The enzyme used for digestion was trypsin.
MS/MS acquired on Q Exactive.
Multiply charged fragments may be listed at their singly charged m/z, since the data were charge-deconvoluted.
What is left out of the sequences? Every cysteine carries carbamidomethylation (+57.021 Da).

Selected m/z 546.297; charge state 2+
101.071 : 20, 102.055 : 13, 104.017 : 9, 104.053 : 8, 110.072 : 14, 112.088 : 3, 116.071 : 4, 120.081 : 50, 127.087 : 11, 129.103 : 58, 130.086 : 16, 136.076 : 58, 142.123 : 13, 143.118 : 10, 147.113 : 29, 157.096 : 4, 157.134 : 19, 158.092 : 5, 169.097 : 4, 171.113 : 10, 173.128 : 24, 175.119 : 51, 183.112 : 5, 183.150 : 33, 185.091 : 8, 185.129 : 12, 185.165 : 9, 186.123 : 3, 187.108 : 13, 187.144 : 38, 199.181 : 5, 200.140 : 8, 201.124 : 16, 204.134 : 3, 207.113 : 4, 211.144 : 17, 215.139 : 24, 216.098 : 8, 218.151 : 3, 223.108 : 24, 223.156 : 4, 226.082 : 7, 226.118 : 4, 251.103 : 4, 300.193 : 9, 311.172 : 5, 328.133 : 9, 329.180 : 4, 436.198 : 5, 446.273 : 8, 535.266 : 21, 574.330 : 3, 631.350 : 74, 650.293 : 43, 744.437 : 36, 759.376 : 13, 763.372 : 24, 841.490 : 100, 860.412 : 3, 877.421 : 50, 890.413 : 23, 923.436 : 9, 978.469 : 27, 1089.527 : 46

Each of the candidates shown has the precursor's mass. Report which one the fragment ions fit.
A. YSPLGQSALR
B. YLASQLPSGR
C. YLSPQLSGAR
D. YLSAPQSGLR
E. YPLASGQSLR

A, peptide YSPLGQSALR. Matched b and y ions stand at 7 for A, 1 for B, 2 for C, 1 for D and 1 for E.

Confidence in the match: 99%
Ion assignments: 175.119 is y1 +R, 446.273 is y4 +SAL, 574.330 is y5 +Q, 631.350 is y6 +G, 744.437 is y7 +L, 841.490 is y8 +P, 251.103 is b2 +YS, 158.092 is y1-NH3, 223.108 is a2, 101.071 is imm(Q), 112.088 is imm(R-NH3), 136.076 is imm(Y)